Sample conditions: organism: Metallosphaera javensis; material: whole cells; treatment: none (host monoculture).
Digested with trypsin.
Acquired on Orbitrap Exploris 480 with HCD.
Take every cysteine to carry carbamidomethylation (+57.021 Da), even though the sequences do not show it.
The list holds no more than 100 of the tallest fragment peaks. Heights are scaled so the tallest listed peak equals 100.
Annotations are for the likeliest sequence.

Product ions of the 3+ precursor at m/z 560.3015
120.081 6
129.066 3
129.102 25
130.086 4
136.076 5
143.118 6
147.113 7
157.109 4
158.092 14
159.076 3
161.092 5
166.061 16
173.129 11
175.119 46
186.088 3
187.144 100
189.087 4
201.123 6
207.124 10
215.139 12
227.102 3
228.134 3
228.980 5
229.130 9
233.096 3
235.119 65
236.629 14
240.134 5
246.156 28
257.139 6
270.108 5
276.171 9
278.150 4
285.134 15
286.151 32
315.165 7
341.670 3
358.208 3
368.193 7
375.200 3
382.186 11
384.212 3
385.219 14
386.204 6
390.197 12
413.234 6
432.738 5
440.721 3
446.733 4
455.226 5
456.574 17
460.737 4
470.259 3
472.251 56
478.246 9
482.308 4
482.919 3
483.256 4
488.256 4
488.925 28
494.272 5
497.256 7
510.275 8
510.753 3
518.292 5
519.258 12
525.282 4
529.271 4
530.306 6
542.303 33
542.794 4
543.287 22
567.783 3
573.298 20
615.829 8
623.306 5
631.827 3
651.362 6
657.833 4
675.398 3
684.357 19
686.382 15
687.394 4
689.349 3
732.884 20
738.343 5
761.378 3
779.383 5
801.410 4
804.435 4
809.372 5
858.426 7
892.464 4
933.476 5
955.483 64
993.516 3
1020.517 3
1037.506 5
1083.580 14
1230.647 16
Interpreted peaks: 175.119 [y_1], 246.156 [y_2], 375.200 [y_3], 472.251 [y_4], 236.629 [y_4++], 573.298 [y_5], 686.382 [y_6], 801.410 [y_7], 858.426 [y_8], 955.483 [y_9], 478.246 [y_9++], 1083.580 [y_10], 1230.647 [y_11], 615.829 [y_11++], 684.357 [y_12++], 456.574 [y_12+++], 732.884 [y_13++], 488.925 [y_13+++], 215.139 [b_2], 993.516 [b_9], 497.256 [b_9++], 157.109 [y_1-H2O], 158.092 [y_1-NH3], 229.130 [y_2-NH3], 455.226 [y_4-NH3], 278.150 [y_5-H2O++], 804.435 [b_7-NH3], 488.256 [b_9-H2O++], 187.144 [a_2], 207.124 [internal PH-CO], 227.102 [internal PE], 235.119 [internal PH], 257.139 [internal HF-CO], 270.108 [internal PGD], 276.171 [internal FK], 285.134 [internal HF], 382.186 [internal PHF], 120.081 [imm. F]
Rank 1: TLPHFKPGDITPEAR [0.99]
PTMs: none | Chemical formula: C76H119N21O22 | Precursor error: -0.7 ppm | Share of listed intensity explained: 63% | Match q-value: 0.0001 | Precursor neutral mass: 1677.883 Da | Residues whose order the peaks leave open: T1-L2